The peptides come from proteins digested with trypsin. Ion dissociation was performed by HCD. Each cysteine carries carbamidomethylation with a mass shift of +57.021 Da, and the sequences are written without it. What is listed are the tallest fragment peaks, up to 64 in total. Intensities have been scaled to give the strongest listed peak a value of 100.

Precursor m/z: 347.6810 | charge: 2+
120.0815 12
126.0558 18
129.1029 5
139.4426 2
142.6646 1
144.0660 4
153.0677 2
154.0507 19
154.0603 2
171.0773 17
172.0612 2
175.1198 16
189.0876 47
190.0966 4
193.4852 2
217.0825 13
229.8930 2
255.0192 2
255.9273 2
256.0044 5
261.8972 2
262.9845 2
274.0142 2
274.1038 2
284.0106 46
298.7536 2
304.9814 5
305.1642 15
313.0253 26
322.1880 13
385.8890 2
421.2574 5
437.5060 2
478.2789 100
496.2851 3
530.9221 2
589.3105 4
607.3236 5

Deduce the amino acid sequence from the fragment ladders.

In neutral form, the 2+ precursor at m/z 347.6810 has a mass of 693.347 Da.

y series, read from the C-terminus, starting from water plus a proton (19.018):
y1 175.1198: +156.1020 = R
y2 322.1880: +147.0682 = F
y3 421.2574: +99.0694 = V
y4 478.2789: +57.0215 = G
y5 607.3236: +129.0447 = E
What remains between the final y ion and the whole peptide (MH+)? 87.03 = S

With a proton (1.007) as the starting point, the b ladder from the N-terminus reads:
b2 217.0825: +216.0752 = a gap that could be D + T, or E + S
b3 274.1038: +57.0213 = G
End of the b ladder to MH+ - H2O: 402.24 = a gap, not read here

The peptide in the match is SEGVFR, at 693.345 Da by calculation.

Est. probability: 99%
Peak assignments:
120.0815: immonium F
175.1198: y(1)
189.0876: a(2)
217.0825: b(2)
274.1038: b(3)
305.1642: y(2)-NH3
322.1880: y(2)
421.2574: y(3)
478.2789: y(4)
589.3105: y(5)-H2O
607.3236: y(5)